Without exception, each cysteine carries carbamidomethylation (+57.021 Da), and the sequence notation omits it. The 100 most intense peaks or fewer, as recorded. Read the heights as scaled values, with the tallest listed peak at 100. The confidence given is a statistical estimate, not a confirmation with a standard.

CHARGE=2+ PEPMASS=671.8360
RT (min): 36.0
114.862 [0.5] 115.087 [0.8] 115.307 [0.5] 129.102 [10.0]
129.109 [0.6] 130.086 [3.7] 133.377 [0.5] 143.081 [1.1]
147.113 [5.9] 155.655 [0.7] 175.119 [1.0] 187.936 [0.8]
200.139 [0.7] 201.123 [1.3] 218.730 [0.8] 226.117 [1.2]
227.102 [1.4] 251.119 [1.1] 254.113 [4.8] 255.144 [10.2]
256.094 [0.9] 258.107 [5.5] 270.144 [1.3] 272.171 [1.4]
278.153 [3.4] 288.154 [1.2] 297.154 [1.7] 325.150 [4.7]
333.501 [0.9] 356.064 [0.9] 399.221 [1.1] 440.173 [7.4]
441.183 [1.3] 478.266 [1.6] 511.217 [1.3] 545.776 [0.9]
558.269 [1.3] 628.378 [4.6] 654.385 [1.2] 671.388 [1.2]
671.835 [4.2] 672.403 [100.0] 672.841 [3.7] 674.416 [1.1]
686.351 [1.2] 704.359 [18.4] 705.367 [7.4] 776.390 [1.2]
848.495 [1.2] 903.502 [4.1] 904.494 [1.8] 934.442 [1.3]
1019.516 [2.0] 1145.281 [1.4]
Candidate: [Gln->pyro-Glu]-QAAADAKPESLMK
P(correct): 0.99
Molecular formula: C57H95N15O20S; Monoisotopic mass: 1341.6599 Da; Protein: Intraflagellar transport protein 81 homolog (IFT81, Q8WYA0); Species: Homo sapiens; Observed mass: 1341.657 Da; Stretches of unproven order: Q1-A3, P8-E9, S10-L11
Fragment assignments: 115.087 (int. AA-28) | 129.102 (y(1)-18) | 130.086 (y(1)-17) | 143.081 (int. AA) | 147.113 (y(1)) | 200.139 (int. AK) | 201.123 (int. SL) | 226.117 (a(3)) | 227.102 (int. PE) | 254.113 (b(3)) | 258.107 (int. AAD) | 278.153 (y(2)) | 297.154 (a(4)) | 325.150 (b(4)) | 440.173 (b(5)) | 478.266 (y(4)) | 511.217 (b(6)) | 671.835 (precursor(2+)) | 686.351 (y(6)-18) | 704.359 (y(6)) | 705.367 (y(6) iso1) | 903.502 (y(8)) | 934.442 (b(10)-18)

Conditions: Source species: Homo sapiens. Digestion protease: trypsin. Frag. method: HCD.